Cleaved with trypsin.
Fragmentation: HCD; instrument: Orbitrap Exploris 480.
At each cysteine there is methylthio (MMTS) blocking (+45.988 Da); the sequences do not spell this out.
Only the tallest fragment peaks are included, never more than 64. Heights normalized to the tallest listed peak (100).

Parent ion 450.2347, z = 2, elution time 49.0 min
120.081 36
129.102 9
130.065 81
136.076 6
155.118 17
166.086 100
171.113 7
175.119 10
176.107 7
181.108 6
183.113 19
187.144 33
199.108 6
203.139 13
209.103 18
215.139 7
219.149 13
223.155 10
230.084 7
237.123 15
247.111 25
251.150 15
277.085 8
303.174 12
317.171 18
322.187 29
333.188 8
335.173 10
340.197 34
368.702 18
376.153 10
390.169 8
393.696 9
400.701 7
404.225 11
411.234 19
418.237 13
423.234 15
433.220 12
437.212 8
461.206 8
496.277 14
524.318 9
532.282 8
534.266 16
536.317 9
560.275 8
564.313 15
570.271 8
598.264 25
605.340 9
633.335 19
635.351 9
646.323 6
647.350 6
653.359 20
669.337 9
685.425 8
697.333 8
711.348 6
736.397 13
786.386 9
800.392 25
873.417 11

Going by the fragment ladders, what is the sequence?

Precursor m/z 450.2347 at 2+ works out to 898.455 Da neutral mass.

y ions in order from the C-terminus, measured from water plus a proton (19.018):
y2 203.139: +184.121 = a gap that could be A + L/I
y3 340.197: +137.058 = H
y4 411.234: +71.037 = A
y5 524.318: +113.084 = L/I
y6 653.359: +129.041 = E
y7 800.392: +147.033 = M(+15.99)
From: last y ion; to: whole peptide (MH+); difference: 99.07 = V

In the b series, reading runs from the N-terminus and begins at a proton (1.007):
b2 247.111: +246.104 = a gap that could be M(+15.99) + V
b3 376.153: +129.042 = E
b5 560.275: +184.122 = a gap that could be A + L/I
b6 697.333: +137.058 = H
From the end of the b ladder to the whole peptide (MH+, less water): 184.12 = a gap that could be A + L/I

The steps fix VM[Oxidation]ELAH[184.121], where a mass stands for residues that they leave open. Each L may be isoleucine.

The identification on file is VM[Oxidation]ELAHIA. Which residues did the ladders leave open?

The gap of 184.121 is IA, calculated 184.121.
The whole peptide comes to 898.458 Da, against 898.455 measured.

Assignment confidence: 0.99
Assigned peaks: 183.113 (b2-CH4SO), 203.139 (y2), 247.111 (b2), 322.187 (y3-H2O), 340.197 (y3), 368.702 (y7-CH4SO^2+), 376.153 (b3), 400.701 (y7^2+), 411.234 (y4), 418.237 (p-CH4SO^2+), 496.277 (b5-CH4SO), 524.318 (y5), 532.282 (a5), 560.275 (b5), 633.335 (b6-CH4SO), 635.351 (y6-H2O), 653.359 (y6), 669.337 (a6), 697.333 (b6), 736.397 (y7-CH4SO), 800.392 (y7)